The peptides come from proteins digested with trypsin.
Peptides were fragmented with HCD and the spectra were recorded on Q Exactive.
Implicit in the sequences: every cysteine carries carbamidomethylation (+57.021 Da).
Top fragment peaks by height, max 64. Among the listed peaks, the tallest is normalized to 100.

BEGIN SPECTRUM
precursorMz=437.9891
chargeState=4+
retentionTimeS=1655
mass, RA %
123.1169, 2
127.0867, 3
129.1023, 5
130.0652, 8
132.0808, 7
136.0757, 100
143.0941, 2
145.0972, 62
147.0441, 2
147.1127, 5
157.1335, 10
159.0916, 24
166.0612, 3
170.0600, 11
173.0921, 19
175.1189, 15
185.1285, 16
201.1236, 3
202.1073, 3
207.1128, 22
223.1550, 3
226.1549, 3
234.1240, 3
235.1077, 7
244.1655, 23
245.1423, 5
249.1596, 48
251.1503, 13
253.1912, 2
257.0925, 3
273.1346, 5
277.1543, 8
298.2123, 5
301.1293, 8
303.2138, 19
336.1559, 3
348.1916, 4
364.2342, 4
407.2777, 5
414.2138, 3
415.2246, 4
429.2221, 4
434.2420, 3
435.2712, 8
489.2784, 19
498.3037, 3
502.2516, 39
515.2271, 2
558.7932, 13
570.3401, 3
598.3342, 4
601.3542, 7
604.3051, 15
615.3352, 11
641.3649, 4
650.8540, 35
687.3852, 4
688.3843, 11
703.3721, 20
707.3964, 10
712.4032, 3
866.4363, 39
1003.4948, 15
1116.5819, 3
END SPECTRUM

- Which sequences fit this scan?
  {"TAYIALLHYVDGEKR": "99%"}

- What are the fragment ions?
  y1 +R at 175.1189 | y2 +K at 303.2138 | y4 +GE at 489.2784 | y4++ at 245.1423 | y5 +D at 604.3051 | y5+++ at 202.1073 | y6 +V at 703.3721 | y7 +Y at 866.4363 | y8 +H at 1003.4948 | y8++ at 502.2516 | y9 +L at 1116.5819 | y9++ at 558.7932 | y10++ +L at 615.3352 | y11++ +A at 650.8540 | y11+++ at 434.2420 | y12++ +I at 707.3964 | b2 +TA at 173.0921 | b3 +Y at 336.1559 | a2 at 145.0972 | IA-CO internal at 157.1335 | IA internal at 185.1285 | AY-CO internal at 207.1128 | LH-CO internal at 223.1550 | AY internal at 235.1077 | YI-CO internal at 249.1596 | LH internal at 251.1503 | HY-CO internal at 273.1346 | YI internal at 277.1543 | IAL internal at 298.2123 | HY internal at 301.1293 | AYI internal at 348.1916 | LLH internal at 364.2342 | LHY internal at 414.2138 | ALLH internal at 435.2712 | HYVD internal at 515.2271 | Y immonium at 136.0757

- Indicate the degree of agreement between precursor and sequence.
  Against the calculated m/z of 437.9887, the error is +0.9 ppm.

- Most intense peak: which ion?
  The signal at m/z 136.0757 corresponds to Y immonium, namely the immonium ion of tyrosine.

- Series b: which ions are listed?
  b2 and b3.